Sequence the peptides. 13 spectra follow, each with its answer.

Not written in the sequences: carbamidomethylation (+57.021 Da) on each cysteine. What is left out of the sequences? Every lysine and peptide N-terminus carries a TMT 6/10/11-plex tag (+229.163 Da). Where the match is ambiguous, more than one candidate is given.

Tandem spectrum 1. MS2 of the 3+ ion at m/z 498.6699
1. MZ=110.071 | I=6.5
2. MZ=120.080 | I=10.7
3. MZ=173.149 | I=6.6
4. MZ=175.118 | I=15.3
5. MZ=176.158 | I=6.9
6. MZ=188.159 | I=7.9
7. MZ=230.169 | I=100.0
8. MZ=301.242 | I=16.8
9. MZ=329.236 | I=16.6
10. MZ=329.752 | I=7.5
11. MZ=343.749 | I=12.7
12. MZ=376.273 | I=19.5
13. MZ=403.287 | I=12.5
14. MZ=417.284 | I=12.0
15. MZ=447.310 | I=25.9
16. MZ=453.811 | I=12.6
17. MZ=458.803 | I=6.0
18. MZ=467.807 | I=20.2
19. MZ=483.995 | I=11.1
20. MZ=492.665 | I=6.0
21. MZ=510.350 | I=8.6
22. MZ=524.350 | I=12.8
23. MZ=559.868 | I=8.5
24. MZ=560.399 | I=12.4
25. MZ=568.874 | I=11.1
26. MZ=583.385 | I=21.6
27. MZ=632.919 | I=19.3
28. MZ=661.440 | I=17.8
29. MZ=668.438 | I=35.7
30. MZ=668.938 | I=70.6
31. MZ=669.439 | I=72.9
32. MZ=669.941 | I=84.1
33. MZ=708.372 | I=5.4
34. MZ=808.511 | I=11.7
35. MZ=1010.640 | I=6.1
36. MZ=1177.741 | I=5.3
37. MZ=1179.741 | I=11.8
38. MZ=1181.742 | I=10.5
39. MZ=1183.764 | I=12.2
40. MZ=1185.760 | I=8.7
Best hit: VKFTLAK - 99%
Precursor mass error: -4.7 ppm | Share of listed intensity explained: 42% | Protein's organism: Mus musculus
Interpreted peaks:
imm(F) 120.080
tag ion 230.169
a1 301.242
b1 329.236
b2^2+ 343.749
y1 376.273
b3^2+ 417.284
y2 447.310
b4-18^2+ 458.803
b4^2+ 467.807
parent-18^3+ 492.665
b5^2+ 524.350
b6^2+ 559.868
y3 560.399
y6^2+ 583.385
y4 661.440
y5 808.511

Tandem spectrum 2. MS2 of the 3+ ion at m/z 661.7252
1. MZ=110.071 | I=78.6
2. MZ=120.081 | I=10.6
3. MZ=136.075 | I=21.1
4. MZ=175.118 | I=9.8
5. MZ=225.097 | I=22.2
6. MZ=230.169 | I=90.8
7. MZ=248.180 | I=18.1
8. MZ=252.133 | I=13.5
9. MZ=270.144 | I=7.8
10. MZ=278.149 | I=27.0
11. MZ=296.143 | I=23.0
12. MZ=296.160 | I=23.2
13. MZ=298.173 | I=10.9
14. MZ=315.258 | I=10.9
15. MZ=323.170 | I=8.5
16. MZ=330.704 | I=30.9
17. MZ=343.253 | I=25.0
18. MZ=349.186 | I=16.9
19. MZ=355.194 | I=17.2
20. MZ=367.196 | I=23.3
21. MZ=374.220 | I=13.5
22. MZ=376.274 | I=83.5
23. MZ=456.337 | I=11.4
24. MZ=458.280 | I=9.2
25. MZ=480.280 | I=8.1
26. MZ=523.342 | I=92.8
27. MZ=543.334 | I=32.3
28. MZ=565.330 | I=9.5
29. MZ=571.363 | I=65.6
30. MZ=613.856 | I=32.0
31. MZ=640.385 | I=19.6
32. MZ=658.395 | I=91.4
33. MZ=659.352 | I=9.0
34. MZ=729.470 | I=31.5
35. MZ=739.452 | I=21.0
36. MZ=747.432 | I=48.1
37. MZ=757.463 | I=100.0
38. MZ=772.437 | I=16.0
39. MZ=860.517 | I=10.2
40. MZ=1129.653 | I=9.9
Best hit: LLDSVPPTAISHFK - 99%
Precursor mass error: -3.5 ppm | Share of listed intensity explained: 84% | Protein's organism: Mus musculus
Interpreted peaks:
imm(H) 110.071
imm(F) 120.081
internal-SH 225.097
tag ion 230.169
internal-PTA-18 252.133
internal-PTA 270.144
internal-PPT-18 278.149
internal-PPT 296.160
a1 315.258
y3^2+ 330.704
b1 343.253
internal-PPTA 367.196
y4^2+ 374.220
y1 376.274
b2 456.337
internal-PPTAI 480.280
y2 523.342
y8^2+ 565.330
b3 571.363
y9^2+ 613.856
b4-18 640.385
b4 658.395
a5 729.470
b5-18 739.452
y4 747.432
b5 757.463
y5 860.517
y8 1129.653

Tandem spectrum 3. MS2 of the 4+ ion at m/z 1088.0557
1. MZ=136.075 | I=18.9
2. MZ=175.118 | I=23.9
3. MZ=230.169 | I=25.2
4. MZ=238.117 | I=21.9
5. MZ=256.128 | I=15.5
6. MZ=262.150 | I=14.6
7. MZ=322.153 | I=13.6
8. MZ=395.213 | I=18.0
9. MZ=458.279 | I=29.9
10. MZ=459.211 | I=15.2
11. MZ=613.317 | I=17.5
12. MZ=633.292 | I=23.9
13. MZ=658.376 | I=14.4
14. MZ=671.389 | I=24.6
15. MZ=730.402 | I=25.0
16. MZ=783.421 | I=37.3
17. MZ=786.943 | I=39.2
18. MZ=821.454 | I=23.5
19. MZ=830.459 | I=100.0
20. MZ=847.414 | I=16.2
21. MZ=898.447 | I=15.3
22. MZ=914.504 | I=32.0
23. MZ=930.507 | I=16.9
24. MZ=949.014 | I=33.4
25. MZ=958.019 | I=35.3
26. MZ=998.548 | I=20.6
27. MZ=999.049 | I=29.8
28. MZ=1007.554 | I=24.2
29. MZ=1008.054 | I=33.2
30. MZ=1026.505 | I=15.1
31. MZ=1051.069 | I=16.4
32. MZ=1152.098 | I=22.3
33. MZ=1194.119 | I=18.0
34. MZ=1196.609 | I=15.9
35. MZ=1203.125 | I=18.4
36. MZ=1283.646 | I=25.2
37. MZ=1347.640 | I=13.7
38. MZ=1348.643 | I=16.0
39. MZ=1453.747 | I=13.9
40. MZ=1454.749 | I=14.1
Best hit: LDLEEKEGSLSPASVSSDTLSDLGISGLQDGLAFHM(ox)R - 90%
Precursor mass error: -4.9 ppm | Share of listed intensity explained: 88% | Protein's organism: Mus musculus
Interpreted peaks:
y1 175.118
tag ion 230.169
internal-SPA-18 238.117
internal-SPA 256.128
y2 322.153
y3-64 395.213
b2 458.279
y3 459.211
y5-64 613.317
b7^2+ 658.376
b9^2+ 730.402
y7-64 783.421
b10^2+ 786.943
b11-18^2+ 821.454
b11^2+ 830.459
y7 847.414
y8-64 898.447
b13^2+ 914.504
b14-18^2+ 949.014
b14^2+ 958.019
b15-18^2+ 998.548
b15-17^2+ 999.049
b15^2+ 1007.554
b15^2+ 13C 1008.054
y9-64 1026.505
b16^2+ 1051.069
b18^2+ 1152.098
b19-17^2+ 1194.119
y11-64 1196.609
y12-64 1283.646
y12 1347.640
y12 13C 1348.643
y14-64 1453.747
y14-64 13C 1454.749

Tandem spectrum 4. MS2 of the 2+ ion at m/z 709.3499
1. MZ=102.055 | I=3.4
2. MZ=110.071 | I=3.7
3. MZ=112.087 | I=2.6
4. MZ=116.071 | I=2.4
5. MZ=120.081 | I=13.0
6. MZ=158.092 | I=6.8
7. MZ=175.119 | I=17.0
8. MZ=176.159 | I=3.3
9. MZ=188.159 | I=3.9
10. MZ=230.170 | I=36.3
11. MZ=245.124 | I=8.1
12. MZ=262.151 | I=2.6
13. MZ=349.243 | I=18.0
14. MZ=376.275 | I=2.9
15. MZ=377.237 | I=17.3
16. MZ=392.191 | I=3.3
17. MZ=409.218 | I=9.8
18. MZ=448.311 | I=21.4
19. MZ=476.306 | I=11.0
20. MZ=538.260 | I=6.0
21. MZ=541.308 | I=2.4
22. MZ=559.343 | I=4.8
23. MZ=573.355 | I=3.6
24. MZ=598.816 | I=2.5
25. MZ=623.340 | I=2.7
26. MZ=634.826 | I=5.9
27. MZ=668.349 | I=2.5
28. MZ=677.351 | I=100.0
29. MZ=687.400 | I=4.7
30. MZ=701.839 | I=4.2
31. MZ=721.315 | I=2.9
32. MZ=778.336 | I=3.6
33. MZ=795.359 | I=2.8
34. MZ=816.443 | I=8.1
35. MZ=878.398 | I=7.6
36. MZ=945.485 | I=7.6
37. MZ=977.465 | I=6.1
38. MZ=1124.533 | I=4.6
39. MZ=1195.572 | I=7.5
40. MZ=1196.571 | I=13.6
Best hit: FVM(ox)QEEFSR - 99%
Precursor mass error: -4.1 ppm | Share of listed intensity explained: 83% | Protein's organism: Mus musculus
Interpreted peaks:
imm(E) 102.055
imm(R-17) 112.087
imm(F) 120.081
y1-17 158.092
y1 175.119
tag ion 230.170
y2-17 245.124
y2 262.151
a1 349.243
b1 377.237
y3-17 392.191
y3 409.218
a2 448.311
b2 476.306
y4 538.260
b3-64 559.343
b3 623.340
parent-64^2+ 677.351
b4-64 687.400
y6-17 778.336
y6 795.359
b5-64 816.443
y7-64 878.398
b6-64 945.485
y8-64 977.465

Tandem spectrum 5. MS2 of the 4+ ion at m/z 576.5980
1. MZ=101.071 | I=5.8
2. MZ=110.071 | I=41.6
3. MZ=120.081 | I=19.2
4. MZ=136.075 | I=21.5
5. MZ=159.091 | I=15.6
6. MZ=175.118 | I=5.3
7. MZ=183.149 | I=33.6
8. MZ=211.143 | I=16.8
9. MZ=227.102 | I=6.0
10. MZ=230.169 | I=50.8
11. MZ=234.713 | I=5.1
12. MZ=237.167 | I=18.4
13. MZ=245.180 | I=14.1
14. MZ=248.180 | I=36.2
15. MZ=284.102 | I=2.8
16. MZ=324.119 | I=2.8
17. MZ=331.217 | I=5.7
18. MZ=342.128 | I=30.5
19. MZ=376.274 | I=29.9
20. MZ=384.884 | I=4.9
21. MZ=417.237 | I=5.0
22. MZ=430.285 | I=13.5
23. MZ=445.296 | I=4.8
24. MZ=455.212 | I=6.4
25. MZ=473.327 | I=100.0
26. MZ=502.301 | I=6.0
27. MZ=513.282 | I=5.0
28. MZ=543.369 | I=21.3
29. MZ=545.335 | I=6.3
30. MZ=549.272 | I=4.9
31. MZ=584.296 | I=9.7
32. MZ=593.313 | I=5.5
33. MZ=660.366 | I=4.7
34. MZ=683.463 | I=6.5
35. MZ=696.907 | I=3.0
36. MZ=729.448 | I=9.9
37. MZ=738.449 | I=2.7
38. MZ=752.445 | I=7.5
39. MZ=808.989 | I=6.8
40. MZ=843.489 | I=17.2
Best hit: TVLWNPEDLIPLPIPK - 99%
Precursor mass error: -3.4 ppm | Share of listed intensity explained: 54% | Protein's organism: Mus musculus
Interpreted peaks:
imm(W) 159.091
tag ion 230.169
y2^2+ 237.167
internal-PED-18 324.119
b1 331.217
internal-PED 342.128
y1 376.274
b2 430.285
internal-PEDL 455.212
y2 473.327
internal-VLWN 513.282
b3 543.369
y4 683.463
b4 729.448
b5 843.489

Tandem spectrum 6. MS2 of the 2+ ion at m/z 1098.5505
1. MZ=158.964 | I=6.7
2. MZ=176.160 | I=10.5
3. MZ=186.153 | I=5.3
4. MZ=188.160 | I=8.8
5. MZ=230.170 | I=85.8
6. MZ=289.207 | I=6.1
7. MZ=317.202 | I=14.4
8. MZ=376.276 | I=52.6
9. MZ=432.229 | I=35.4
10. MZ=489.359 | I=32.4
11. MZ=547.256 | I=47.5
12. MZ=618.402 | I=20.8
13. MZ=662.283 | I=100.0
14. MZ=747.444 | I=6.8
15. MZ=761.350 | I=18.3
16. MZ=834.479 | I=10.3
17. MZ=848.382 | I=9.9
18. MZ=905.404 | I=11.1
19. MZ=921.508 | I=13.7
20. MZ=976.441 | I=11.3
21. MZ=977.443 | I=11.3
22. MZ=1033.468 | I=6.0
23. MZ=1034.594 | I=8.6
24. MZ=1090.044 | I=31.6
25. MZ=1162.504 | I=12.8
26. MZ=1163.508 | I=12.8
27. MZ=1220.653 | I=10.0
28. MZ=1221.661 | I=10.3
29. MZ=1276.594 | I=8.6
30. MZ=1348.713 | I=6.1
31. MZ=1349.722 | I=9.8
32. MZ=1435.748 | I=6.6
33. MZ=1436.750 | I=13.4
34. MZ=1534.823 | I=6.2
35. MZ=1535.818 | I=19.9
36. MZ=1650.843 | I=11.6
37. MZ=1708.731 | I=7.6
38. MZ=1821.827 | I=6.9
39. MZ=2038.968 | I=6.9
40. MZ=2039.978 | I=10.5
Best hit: SDDDVSGAGELSSEELK - 99%
Precursor mass error: +0.8 ppm | Share of listed intensity explained: 84% | Protein's organism: Mus musculus
Interpreted peaks:
tag ion 230.170
a1 289.207
b1 317.202
y1 376.276
b2 432.229
y2 489.359
b3 547.256
y3 618.402
b4 662.283
y4 747.444
b5 761.350
y5 834.479
b6 848.382
b7 905.404
y6 921.508
b8 976.441
b8 13C 977.443
b9 1033.468
y7 1034.594
parent-17^2+ 1090.044
b10 1162.504
b10 13C 1163.508
y9 1220.653
y9 13C 1221.661
y11 1348.713
y11 13C 1349.722
y12 1435.748
y13 1534.823

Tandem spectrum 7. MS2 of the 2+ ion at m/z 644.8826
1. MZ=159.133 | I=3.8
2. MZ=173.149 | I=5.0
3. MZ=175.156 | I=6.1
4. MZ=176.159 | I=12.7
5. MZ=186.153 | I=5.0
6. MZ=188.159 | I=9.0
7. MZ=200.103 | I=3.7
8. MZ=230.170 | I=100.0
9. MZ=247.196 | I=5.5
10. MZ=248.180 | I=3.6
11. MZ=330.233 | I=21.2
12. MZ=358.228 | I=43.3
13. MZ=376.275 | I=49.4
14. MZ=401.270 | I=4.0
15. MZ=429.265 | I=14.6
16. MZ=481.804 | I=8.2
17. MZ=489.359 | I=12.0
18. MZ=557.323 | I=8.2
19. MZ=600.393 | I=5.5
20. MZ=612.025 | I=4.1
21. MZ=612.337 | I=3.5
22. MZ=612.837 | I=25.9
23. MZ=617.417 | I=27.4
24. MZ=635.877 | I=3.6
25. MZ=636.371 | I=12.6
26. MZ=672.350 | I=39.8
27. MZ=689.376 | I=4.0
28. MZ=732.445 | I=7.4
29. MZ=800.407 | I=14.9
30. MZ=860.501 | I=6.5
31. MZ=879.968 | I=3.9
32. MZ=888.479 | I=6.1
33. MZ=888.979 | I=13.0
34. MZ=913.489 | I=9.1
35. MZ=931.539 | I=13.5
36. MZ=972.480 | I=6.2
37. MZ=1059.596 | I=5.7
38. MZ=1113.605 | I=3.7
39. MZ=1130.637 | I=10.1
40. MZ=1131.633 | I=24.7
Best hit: QAQDQIK - 99%
Precursor mass error: -3.6 ppm | Share of listed intensity explained: 70% | Protein's organism: Mus musculus
Interpreted peaks:
internal-AQ 200.103
tag ion 230.170
a1 330.233
b1 358.228
y1 376.275
a2 401.270
b2 429.265
y2 489.359
b3 557.323
y3-17 600.393
y3 617.417
parent-18^2+ 635.877
parent-17^2+ 636.371
b4 672.350
y4 732.445
b5 800.407
y5 860.501
b6 913.489
y6 931.539

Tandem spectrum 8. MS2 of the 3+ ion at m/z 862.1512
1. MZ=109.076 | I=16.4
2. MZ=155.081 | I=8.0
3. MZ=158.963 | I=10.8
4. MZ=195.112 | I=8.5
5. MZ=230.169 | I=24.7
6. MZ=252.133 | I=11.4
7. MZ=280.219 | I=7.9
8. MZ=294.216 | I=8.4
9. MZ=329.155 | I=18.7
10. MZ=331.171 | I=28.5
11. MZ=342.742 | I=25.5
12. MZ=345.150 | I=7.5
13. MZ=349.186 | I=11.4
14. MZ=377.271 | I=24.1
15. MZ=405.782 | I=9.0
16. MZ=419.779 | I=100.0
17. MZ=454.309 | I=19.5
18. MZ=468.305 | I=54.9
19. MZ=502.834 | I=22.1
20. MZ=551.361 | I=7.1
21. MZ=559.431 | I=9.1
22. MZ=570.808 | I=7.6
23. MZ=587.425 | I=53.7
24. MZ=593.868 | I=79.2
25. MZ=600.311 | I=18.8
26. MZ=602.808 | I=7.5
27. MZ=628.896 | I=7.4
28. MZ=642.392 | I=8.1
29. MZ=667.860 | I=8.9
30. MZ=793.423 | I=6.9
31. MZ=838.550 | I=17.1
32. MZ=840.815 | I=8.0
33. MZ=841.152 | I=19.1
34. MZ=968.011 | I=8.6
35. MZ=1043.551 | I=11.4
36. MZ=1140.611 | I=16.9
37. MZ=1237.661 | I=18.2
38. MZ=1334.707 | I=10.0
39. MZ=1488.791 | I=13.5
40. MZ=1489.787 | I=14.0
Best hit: KPPGPPPGPPPPQVLQM(ox)YGR - 90%
Precursor mass error: -3.2 ppm | Share of listed intensity explained: 71% | Protein's organism: Mus musculus
Interpreted peaks:
internal-PG 155.081
internal-PP 195.112
tag ion 230.169
internal-PPG 252.133
b1^2+ 294.216
b2^2+ 342.742
internal-PPGP 349.186
b4^2+ 419.779
b5^2+ 468.305
a1 559.431
y10-64^2+ 570.808
b1 587.425
b8^2+ 593.868
y10^2+ 602.808
b9^2+ 642.392
b4 838.550
parent-64^3+ 840.815
parent-64^3+ 13C 841.152
y9-64 1043.551
y10-64 1140.611
y11-64 1237.661
y12-64 1334.707
y14-64 1488.791
y14-64 13C 1489.787

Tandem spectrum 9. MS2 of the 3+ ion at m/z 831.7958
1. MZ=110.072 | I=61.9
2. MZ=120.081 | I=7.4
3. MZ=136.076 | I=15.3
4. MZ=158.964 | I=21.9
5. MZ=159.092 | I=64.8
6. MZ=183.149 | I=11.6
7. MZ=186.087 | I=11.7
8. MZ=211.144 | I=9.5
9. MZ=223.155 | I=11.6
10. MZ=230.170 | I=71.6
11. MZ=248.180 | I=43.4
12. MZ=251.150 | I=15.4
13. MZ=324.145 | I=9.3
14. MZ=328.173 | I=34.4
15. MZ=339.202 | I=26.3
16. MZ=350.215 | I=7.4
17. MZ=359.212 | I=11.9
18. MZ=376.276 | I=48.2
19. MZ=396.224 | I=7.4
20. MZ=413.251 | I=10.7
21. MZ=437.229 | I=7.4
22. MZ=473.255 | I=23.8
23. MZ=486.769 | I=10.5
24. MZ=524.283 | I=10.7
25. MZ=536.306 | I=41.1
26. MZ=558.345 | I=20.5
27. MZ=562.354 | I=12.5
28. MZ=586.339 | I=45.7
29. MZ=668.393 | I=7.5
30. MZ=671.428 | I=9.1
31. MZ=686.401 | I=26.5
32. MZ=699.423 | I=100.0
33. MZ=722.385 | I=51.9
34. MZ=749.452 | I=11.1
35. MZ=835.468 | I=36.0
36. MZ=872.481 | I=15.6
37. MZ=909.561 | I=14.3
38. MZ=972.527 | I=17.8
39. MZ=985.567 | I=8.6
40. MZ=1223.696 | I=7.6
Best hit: ENLLPLQGQLWHLWCK - 99%
Precursor mass error: -4.5 ppm | Share of listed intensity explained: 77% | Protein's organism: Mus musculus
Interpreted peaks:
imm(H) 110.072
imm(W) 159.092
internal-LP-28 183.149
internal-QG 186.087
internal-LP 211.144
internal-HL-28 223.155
tag ion 230.170
internal-HL 251.150
internal-WH 324.145
internal-PLQ 339.202
b1 359.212
y1 376.276
internal-PLQG 396.224
internal-LWH 437.229
b2 473.255
y5^2+ 486.769
internal-PLQGQ 524.283
y2 536.306
a3 558.345
b3 586.339
a4 671.428
b4 699.423
y3 722.385
y4 835.468
b6 909.561
y5 972.527

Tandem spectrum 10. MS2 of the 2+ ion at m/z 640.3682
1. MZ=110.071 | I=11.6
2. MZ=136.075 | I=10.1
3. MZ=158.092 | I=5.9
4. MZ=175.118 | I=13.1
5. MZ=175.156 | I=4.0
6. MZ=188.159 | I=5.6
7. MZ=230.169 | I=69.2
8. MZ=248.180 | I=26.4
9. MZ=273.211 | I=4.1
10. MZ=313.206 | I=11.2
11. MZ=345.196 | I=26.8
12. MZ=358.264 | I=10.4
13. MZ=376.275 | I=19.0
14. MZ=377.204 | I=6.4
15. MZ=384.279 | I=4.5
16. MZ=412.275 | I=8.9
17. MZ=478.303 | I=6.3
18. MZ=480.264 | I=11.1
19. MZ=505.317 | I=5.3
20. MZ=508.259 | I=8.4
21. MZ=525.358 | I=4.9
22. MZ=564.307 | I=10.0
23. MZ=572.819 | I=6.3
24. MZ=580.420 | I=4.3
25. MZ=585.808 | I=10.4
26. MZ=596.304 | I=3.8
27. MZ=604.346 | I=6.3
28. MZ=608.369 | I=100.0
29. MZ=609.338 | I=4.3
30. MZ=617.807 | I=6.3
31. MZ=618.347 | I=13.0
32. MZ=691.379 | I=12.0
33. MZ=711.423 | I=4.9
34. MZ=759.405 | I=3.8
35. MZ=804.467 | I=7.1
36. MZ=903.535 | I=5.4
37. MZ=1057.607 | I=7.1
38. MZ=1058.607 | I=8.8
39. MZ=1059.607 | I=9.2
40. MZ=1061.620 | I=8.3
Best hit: M(ox)VIGEEK - 90%
Precursor mass error: -3.2 ppm | Share of listed intensity explained: 50% | Protein's organism: Mus musculus
Interpreted peaks:
tag ion 230.169
y1-18 358.264
y1 376.275
b1 377.204
b2-64 412.275
y2 505.317
b3-64 525.358
parent-64^2+ 608.369
y4 691.379
b5-64 711.423
y5 804.467
y6 903.535

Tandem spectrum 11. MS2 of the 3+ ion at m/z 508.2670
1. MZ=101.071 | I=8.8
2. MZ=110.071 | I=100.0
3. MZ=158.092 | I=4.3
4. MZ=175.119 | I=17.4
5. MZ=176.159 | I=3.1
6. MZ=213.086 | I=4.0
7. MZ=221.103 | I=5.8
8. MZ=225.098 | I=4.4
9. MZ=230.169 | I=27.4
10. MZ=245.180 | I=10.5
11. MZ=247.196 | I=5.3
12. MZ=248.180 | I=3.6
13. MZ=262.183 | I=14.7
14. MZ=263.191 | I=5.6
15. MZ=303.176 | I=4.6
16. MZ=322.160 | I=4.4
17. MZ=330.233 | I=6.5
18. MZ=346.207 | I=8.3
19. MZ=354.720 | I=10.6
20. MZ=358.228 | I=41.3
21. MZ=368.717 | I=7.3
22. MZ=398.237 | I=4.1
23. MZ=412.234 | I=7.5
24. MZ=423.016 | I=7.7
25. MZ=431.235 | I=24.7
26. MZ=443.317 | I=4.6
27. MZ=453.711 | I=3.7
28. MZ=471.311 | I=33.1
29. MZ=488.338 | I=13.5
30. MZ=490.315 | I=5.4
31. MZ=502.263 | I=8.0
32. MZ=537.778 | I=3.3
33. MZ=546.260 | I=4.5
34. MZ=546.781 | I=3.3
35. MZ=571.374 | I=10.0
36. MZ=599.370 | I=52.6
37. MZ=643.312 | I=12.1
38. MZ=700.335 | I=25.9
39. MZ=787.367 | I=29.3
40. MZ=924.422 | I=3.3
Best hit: QLQHSGPDQQR - 99%
Precursor mass error: -3.9 ppm | Share of listed intensity explained: 82% | Protein's organism: Mus musculus
Interpreted peaks:
imm(Q) 101.071
imm(H) 110.071
y1-17 158.092
y1 175.119
internal-PD 213.086
internal-HS 225.098
tag ion 230.169
y2 303.176
y5^2+ 322.160
a1 330.233
b1 358.228
b4^2+ 368.717
b5^2+ 412.234
y3 431.235
a2 443.317
y8-18^2+ 453.711
b2 471.311
parent-18^3+ 502.263
b8-18^2+ 537.778
y4 546.260
b8^2+ 546.781
a3 571.374
b3 599.370
y5 643.312
y6 700.335
y7 787.367
y8 924.422

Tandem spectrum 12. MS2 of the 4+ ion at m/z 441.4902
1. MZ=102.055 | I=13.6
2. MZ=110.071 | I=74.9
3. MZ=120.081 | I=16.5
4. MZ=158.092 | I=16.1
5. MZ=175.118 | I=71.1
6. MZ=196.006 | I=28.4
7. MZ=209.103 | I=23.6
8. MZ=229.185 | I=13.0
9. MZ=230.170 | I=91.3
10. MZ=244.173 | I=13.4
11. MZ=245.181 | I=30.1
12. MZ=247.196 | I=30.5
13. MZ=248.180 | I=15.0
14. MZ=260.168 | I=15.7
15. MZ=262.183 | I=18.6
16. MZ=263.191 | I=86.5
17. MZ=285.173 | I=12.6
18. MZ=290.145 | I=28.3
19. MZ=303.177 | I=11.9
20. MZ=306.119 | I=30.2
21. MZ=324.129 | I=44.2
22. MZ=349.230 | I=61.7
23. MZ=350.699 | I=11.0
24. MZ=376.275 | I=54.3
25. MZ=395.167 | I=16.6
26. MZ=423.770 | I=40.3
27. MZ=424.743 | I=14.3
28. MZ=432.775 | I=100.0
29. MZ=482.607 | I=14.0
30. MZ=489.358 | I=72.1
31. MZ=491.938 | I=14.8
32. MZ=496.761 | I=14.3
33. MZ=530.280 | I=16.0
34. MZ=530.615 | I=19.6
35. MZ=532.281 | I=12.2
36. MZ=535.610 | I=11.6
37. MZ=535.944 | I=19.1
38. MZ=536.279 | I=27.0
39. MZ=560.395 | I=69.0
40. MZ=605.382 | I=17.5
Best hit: GRQEASEKEDR - 90%
Precursor mass error: -3.3 ppm | Share of listed intensity explained: 24% | Protein's organism: Mus musculus
Interpreted peaks:
imm(E) 102.055
y1-17 158.092
y1 175.118
tag ion 230.170
y2 290.145
b4^2+ 350.699
b9^3+ 491.938
y6^2+ 496.761
b10^3+ 530.280
b10^3+ 13C 530.615
y7^2+ 532.281

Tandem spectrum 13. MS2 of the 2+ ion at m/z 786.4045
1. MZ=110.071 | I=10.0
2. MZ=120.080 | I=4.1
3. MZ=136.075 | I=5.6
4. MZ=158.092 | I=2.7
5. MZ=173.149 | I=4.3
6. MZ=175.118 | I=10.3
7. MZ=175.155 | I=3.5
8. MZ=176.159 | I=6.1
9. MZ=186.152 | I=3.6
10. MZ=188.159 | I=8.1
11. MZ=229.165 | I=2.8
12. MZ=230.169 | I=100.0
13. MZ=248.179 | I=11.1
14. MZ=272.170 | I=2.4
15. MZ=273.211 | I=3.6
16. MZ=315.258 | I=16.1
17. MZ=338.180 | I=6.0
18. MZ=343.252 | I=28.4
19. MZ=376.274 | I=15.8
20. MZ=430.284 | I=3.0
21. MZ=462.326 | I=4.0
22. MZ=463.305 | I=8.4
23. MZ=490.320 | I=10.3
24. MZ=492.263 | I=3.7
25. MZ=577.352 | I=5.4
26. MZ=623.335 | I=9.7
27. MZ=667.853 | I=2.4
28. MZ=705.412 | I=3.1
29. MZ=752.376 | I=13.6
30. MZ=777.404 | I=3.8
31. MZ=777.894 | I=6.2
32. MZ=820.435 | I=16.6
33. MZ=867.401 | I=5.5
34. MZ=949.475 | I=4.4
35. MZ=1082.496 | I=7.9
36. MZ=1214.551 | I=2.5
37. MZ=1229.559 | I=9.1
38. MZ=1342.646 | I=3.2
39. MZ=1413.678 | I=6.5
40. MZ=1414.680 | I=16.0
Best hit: LFSQDECSK - 99%
Precursor mass error: -7.8 ppm | Share of listed intensity explained: 70% | Protein's organism: Mus musculus
Interpreted peaks:
imm(F) 120.080
tag ion 230.169
a1 315.258
b1 343.252
y1 376.274
a2 462.326
y2 463.305
b2 490.320
b3 577.352
y3 623.335
b4 705.412
y4 752.376
parent-18^2+ 777.404
parent-17^2+ 777.894
b5 820.435
y5 867.401
b6 949.475
y7 1082.496
y8 1229.559

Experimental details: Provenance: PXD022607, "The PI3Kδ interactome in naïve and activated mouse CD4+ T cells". organism=Mus musculus. The sample: material: CD4+ T cell blasts; extract: streptavidin affinity purification; mixed: p110δ-AviTag vs control pull-down, unstimulated vs TCR-stimulated. Cleavage enzyme: trypsin. Fragment spectra were generated by HCD and measured on Q Exactive Plus.